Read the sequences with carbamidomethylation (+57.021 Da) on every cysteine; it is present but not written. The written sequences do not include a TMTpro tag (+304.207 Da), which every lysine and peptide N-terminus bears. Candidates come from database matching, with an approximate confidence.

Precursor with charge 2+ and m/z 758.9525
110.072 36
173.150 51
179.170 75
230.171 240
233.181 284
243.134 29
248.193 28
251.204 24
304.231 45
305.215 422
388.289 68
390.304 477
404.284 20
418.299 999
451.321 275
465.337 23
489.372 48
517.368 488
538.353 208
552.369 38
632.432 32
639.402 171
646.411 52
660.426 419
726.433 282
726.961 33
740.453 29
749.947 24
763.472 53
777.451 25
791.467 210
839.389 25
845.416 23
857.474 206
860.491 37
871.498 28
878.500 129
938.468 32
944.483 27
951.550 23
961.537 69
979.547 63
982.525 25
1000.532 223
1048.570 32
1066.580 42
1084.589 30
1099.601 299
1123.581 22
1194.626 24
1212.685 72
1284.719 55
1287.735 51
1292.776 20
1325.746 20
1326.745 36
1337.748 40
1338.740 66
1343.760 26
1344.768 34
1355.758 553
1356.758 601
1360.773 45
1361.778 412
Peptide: IVE(+14.02)MSTSK
Confidence: fairly high
Modifications: methylation on E3; Formula: C54[13C]14H119N11[15N]4O20S; Precursor error: +5.1 ppm; Residues whose order the peaks leave open: none
Interpreted peaks:
243.134: internal VE(+14.02)
305.215: cleaved tag
390.304: a1
418.299: b1
451.321: y1
489.372: a2
517.368: b2
538.353: y2
632.432: a3
639.402: y3
660.426: b3
726.433: y4
749.947: parent-H2O²⁺
763.472: a4
791.467: b4
857.474: y5
860.491: b5-H2O
878.500: b5
951.550: a6
961.537: b6-H2O
979.547: b6
982.525: y6-H2O
1000.532: y6
1048.570: b7-H2O
1066.580: b7
1099.601: y7

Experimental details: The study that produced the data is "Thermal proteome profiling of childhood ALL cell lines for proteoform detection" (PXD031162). In terms of species, the sample is from Homo sapiens. Recorded for this sample: material: cells; health: childhood B cell precursor acute lymphoblastic leukemia; extract: soluble protein after heat treatment; fraction: 57. Proteolysis: trypsin. The peptide ions were fragmented by HCD; the mass spectrometer was Q Exactive HF.